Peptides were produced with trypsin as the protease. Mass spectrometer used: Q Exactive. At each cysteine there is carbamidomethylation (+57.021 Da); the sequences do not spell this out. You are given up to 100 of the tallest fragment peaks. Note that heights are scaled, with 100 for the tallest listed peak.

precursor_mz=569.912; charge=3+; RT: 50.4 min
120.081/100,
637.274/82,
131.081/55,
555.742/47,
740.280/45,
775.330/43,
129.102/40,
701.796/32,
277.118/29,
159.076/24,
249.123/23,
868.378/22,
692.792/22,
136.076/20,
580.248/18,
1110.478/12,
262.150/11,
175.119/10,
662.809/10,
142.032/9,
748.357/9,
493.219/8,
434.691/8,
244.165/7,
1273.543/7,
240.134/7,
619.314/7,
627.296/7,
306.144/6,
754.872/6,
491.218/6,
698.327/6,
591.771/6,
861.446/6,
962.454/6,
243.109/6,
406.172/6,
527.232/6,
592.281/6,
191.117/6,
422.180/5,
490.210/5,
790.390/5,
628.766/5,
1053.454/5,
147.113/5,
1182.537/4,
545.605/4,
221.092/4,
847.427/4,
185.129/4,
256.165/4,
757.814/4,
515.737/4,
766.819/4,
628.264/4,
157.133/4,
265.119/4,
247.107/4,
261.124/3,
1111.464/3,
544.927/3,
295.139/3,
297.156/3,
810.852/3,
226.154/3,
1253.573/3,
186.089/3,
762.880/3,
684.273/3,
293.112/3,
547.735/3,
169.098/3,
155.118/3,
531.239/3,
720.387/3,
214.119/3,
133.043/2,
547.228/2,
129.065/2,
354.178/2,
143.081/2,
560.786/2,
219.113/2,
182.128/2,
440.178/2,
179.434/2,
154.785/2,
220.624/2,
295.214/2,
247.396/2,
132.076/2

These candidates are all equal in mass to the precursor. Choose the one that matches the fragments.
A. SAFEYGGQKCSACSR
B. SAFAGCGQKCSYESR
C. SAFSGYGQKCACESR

Candidate A.

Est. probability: 99%
Assignments:
- 120.081: immonium F
- 131.081: a2
- 133.043: immonium C(cam)
- 136.076: immonium Y
- 159.076: b2
- 175.119: y1
- 186.089: internal GQ
- 191.117: internal AF-CO
- 219.113: internal AF
- 221.092: internal YG
- 243.109: internal GGQ
- 249.123: internal FE-CO
- 262.150: y2
- 265.119: internal EY-CO
- 277.118: internal FE
- 293.112: internal EY
- 306.144: b3
- 406.172: internal YGGQ
- 422.180: y3
- 434.691: y7 2+
- 440.178: internal FEY
- 490.210: y8-NH3 2+
- 493.219: y4
- 527.232: y9 2+
- 547.228: y10-NH3 2+
- 547.735: y10-NH3 2+ isotope
- 555.742: y10 2+
- 580.248: y5
- 628.264: y11-H2O 2+
- 628.766: y11-NH3 2+
- 637.274: y11 2+
- 692.792: y12-H2O 2+
- 701.796: y12 2+
- 740.280: y6
- 766.819: y13-NH3 2+
- 775.330: y13 2+
- 810.852: y14 2+
- 868.378: y7
- 1053.454: y9
- 1110.478: y10
- 1273.543: y11